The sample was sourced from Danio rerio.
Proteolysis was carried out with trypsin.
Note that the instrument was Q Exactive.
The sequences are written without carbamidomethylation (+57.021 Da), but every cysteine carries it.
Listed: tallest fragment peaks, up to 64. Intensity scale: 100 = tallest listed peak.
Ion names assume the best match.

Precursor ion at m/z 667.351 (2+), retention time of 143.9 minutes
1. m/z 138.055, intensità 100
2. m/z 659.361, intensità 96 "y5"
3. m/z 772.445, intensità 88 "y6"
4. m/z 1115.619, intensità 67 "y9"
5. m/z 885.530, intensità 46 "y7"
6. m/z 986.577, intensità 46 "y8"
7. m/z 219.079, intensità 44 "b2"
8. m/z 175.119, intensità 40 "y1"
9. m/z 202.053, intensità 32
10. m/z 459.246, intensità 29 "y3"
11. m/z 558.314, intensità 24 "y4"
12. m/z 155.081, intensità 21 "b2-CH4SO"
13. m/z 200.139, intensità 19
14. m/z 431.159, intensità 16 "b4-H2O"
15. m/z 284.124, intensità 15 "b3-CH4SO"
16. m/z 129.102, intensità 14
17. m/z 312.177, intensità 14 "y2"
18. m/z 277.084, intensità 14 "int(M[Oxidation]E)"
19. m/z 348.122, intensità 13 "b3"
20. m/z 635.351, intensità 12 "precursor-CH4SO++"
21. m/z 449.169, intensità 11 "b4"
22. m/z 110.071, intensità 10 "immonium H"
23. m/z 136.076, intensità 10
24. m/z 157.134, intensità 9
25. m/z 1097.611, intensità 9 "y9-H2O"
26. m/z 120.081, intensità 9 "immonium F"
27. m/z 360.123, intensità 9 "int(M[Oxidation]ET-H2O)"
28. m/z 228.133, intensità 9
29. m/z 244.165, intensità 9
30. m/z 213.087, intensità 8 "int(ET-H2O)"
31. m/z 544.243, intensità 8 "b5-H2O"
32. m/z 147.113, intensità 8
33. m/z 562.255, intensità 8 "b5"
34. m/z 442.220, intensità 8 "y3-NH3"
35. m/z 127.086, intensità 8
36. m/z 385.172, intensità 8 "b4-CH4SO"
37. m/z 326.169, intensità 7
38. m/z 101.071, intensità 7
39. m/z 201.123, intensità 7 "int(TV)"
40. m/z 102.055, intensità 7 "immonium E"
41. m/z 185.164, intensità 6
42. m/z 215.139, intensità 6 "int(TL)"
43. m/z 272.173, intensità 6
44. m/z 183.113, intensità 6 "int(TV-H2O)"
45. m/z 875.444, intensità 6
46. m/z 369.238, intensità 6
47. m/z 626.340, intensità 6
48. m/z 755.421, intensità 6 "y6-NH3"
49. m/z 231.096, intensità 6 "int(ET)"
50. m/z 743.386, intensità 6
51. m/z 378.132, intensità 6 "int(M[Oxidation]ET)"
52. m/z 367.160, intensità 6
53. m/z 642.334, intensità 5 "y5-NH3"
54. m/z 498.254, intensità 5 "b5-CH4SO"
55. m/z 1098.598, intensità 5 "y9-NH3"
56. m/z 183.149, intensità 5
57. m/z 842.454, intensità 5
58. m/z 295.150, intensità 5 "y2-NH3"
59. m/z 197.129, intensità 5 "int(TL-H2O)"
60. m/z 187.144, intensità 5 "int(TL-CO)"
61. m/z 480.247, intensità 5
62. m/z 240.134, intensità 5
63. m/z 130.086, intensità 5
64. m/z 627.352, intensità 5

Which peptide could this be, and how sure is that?
AM[Oxidation]ETLITVFHR
Chance of being right: 0.99

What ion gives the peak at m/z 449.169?
m/z 449.169 is assigned as b4, that is, the first 4 residues (AMET), charge 1+.

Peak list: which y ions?
y1, y2, y3, y4, y5, y6, y7, y8 and y9.

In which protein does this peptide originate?
Protein S100 (s100a10b, Q7ZVA4), residues 8 to 18.